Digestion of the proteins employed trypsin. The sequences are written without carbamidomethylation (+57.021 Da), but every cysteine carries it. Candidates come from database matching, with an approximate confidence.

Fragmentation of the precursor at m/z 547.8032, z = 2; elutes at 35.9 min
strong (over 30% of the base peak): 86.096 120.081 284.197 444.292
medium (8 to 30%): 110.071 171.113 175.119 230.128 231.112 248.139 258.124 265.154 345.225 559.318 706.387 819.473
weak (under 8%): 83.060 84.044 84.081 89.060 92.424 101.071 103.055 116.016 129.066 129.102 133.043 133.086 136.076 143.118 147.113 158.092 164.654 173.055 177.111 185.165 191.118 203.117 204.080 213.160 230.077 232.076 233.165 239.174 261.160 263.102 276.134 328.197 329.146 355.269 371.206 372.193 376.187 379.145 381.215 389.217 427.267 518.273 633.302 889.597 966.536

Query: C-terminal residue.
R, that is, arginine.

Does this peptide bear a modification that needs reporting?
No reportable modification.

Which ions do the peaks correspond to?
175.119 -> y1; 345.225 -> y3; 444.292 -> y4; 559.318 -> y5; 706.387 -> y6; 819.473 -> y7; 966.536 -> y8; 276.134 -> b2; 389.217 -> b3; 158.092 -> y1-NH3; 328.197 -> y3-NH3; 427.267 -> y4-NH3; 258.124 -> b2-H2O; 371.206 -> b3-H2O; 372.193 -> b3-NH3; 518.273 -> b4-H2O; 633.302 -> b5-H2O; 101.071 -> a1; 248.139 -> a2; 143.118 -> int(GL-CO); 171.113 -> int(GL); 233.165 -> int(FL-CO); 261.160 -> int(FL); 263.102 -> int(FD); 376.187 -> int(LFD); 84.044 -> immonium Q-NH3; 86.096 -> immonium L/I; 120.081 -> immonium F

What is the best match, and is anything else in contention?
- QFLFDVGLR, probability 0.99

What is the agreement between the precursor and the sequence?
The error is -0.2 ppm, given a calculated m/z of 547.8033.

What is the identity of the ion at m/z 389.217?
mz=389.217; ion=b3; description=the first 3 residues (QFL), charge 1+